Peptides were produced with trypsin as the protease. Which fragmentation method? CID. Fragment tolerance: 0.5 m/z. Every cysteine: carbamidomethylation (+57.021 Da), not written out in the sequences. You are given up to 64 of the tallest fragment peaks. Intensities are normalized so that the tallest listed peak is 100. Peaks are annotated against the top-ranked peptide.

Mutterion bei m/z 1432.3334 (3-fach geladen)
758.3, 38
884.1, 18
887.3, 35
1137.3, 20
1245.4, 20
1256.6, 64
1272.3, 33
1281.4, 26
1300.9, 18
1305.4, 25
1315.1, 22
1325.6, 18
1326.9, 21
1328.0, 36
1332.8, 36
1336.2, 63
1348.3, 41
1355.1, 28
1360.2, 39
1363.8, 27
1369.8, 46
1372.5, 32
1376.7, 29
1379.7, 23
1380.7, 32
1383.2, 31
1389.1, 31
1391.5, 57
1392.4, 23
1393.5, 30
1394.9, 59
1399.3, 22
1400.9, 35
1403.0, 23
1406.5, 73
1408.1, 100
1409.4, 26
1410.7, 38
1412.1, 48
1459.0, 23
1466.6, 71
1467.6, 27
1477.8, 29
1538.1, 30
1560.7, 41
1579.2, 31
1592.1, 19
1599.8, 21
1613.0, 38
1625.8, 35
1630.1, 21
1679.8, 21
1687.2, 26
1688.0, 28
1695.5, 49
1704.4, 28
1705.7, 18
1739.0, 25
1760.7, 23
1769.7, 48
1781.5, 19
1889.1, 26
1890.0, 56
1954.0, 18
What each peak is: 758.3 is y7, 887.3 is y8, 1256.6 is y12, 1369.8 is y13, 1466.6 is y14, 1336.2 is y25^2, 1459.0 is y27^2, 1630.1 is y30^2, 1695.5 is y31^2, 1739.0 is y32^2, 1389.1 is y38^3, 1363.8 is b24^2, 1704.4 is b31^2, 1954.0 is b36^2, 1355.1 is b24-18^2, 1889.1 is y35^2 or b35^2, 1467.6 is y14 13C
What it could be: {"EMQENDASMQNVVFDYLHATAFQGTPLAQAVEGPSENVR as its M+1 isotope": "tentative, 55%", "EMQEN(+0.98)DASMQNVVFDYLHATAFQGTPLAQAVEGPSENVR": "speculative, 20%", "EMQENDASMQN(+0.98)VVFDYLHATAFQGTPLAQAVEGPSENVR": "speculative, 5%", "EMQ(+0.98)ENDASMQNVVFDYLHATAFQGTPLAQAVEGPSENVR": "speculative, 5%"}